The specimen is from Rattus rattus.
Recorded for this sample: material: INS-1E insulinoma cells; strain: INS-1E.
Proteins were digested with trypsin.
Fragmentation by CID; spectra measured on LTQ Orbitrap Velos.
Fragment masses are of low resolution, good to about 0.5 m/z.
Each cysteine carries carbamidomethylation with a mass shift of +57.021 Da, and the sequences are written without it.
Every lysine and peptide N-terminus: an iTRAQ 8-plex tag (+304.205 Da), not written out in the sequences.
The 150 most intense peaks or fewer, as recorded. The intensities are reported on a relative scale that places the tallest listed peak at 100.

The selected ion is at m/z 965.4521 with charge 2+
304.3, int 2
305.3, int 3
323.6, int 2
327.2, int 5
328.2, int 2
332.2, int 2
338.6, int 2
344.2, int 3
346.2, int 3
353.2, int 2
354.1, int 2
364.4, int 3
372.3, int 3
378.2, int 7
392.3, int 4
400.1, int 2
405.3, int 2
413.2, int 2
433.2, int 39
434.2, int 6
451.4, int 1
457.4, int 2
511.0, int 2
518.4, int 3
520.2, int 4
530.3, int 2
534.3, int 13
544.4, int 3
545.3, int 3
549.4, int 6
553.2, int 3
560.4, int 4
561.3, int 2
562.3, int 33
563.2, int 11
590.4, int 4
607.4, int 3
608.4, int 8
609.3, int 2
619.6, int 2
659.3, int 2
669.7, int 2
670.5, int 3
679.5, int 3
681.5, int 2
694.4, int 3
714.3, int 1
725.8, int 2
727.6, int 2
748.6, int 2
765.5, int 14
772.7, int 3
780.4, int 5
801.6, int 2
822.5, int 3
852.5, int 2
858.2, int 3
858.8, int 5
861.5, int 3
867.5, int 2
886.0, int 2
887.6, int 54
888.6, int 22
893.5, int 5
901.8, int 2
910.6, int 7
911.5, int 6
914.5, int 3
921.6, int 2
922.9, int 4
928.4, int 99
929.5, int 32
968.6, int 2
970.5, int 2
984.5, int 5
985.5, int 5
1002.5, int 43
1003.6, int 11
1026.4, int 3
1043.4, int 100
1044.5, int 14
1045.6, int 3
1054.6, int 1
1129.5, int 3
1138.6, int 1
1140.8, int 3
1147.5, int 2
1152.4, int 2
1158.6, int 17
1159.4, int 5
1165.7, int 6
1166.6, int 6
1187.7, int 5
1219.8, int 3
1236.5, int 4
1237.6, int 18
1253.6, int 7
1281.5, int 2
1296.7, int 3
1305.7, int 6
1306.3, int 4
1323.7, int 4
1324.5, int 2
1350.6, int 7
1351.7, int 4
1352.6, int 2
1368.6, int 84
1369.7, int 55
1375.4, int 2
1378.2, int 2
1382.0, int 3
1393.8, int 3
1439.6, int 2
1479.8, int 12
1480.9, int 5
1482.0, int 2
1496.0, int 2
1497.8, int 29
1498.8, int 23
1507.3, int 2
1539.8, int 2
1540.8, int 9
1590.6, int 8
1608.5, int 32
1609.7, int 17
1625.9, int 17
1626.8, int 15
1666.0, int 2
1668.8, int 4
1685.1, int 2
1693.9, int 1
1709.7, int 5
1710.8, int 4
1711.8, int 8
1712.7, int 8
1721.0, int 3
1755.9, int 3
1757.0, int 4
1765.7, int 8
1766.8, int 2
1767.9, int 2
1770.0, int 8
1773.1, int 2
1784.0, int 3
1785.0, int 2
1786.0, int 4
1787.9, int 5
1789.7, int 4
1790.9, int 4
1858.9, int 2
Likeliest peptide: QEPLDDYASSEESR (prob. 99%)
Calculated mass: 1928.8906 Da
Precursor error: -0.5 ppm
Intensity explained: 66%
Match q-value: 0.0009
Ion assignments: 520.2: y4 | 607.4: y5 +S | 694.4: y6 +S | 765.5: y7 +A | 928.4: y8 +Y | 1043.4: y9 +D | 1158.6: y10 +D | 1368.6: y12 +PL | 1497.8: y13 +E | 433.2: b1 +Q | 562.3: b2 +E | 772.7: b4 +PL | 887.6: b5 +D | 1002.5: b6 +D | 1165.7: b7 +Y | 1236.5: b8 +A | 1323.7: b9 +S | 1668.8: b12 +SEE | 1755.9: b13 +S | 1026.4: y9-NH3 | 1253.6: y11-H2O | 1350.6: y12-H2O | 1479.8: y13-H2O | 544.4: b2-H2O | 545.3: b2-NH3 | 984.5: b6-H2O | 1305.7: b9-H2O | 1393.8: b10-NH3 | 405.3: a1 | 534.3: a2 | 434.2: b1+i | 563.2: b2+i | 888.6: b5+i | 929.5: y8+i | 1003.6: b6+i | 1044.5: y9+i | 1159.4: y10+i | 1166.6: b7+i | 1324.5: b9+i | 1369.7: y12+i | 1480.9: y13-H2O+i | 1498.8: y13+i | 1757.0: b13+i